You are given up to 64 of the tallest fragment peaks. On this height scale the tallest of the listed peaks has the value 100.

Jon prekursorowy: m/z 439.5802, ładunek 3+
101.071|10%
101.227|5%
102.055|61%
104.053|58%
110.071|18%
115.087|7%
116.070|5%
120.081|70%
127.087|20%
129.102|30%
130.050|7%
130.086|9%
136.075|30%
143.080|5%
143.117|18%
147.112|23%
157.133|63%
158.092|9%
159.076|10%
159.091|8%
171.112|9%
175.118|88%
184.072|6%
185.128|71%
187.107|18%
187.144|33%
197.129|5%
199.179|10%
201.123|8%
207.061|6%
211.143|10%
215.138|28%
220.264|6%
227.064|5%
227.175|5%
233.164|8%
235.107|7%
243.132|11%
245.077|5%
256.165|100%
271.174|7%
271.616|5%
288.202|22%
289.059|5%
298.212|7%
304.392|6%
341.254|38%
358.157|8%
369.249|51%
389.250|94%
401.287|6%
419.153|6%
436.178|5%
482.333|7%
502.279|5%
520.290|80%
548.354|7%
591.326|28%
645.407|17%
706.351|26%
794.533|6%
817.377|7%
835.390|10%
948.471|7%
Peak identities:
175.118,y1 +R
288.202,y2 +I
389.250,y3 +T
520.290,y4 +M
591.326,y5 +A
706.351,y6 +D
835.390,y7 +E
948.471,y8 +L
185.128,b2 +IA
256.165,b3 +A
369.249,b4 +I
482.333,b5 +L
158.092,y1-NH3
271.174,y2-NH3
502.279,y4-H2O
817.377,y7-H2O
157.133,a2
341.254,a4
115.087,internal AA-CO
143.080,internal AA
187.144,internal TI-CO
197.129,internal TI-H2O
199.179,internal IL-CO
215.138,internal TI
227.064,internal ED-H2O
227.175,internal IL
243.132,internal LE
245.077,internal ED
298.212,internal AIL
358.157,internal LED
102.055,imm. E
104.053,imm. M
Call: IAAILEDAMTIR (confidence 0.99)
Modifications: none
Molecular formula: C57H101N15O18S
Precursor mass error: +1.4 ppm
Bonds covered: 10 of 11
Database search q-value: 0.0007
From protein: Superoxide dismutase (PCOR1329_LOCUS57460, A0ABN9VJ71)
Residues: 54-65
Neutral mass: 1315.719 Da
Residues whose order the peaks leave open: I1-A2

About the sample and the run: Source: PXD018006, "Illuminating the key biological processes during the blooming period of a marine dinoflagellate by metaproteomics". The sample analysed here came from Prorocentrum donghaiense. Proteins were digested with trypsin. Instrument: Q Exactive HF, HCD.